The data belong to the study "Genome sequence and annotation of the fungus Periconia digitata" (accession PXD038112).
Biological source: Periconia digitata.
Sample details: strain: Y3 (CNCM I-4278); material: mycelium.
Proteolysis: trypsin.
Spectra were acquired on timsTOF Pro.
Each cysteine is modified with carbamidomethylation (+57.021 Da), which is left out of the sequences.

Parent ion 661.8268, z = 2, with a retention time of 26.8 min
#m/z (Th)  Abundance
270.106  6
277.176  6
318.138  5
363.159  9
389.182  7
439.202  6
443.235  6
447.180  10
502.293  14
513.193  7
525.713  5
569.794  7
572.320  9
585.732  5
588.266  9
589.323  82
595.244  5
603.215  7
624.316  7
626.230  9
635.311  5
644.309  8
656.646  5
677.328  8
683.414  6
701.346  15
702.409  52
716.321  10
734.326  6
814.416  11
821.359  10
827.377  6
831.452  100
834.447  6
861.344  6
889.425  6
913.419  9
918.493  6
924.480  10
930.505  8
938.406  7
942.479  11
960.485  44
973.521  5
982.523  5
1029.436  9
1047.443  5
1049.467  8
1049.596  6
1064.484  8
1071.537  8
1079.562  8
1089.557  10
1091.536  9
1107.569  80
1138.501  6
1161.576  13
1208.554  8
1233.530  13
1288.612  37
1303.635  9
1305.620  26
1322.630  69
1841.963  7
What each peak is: y4 at 502.293, y5 +S at 589.323, y6 +L at 702.409, y7 +E at 831.452, y8 +E at 960.485, y9 +F at 1107.569, b3 +TNF at 363.159, b6 +EEL at 734.326, b7 +S at 821.359, y7-NH3 at 814.416, y8-H2O at 942.479, y9-H2O at 1089.557, b6-H2O at 716.321
Putative peptide: TNFEELSNQLK (prob. 0.99)
Modified residues: none | Molecular formula: C57H91N15O21 | Share of listed intensity explained: 47% | Cleavages seen: 6 of 10 | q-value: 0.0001 | From protein: Chromosome disjunction protein 3 (PDIGIT_LOCUS837, A0A9W4U2V4) | Residues: 753-763 | Organism: Periconia digitata | Observed mass: 1321.639 Da | Order not shown by the fragments: T1-N2, N8-K11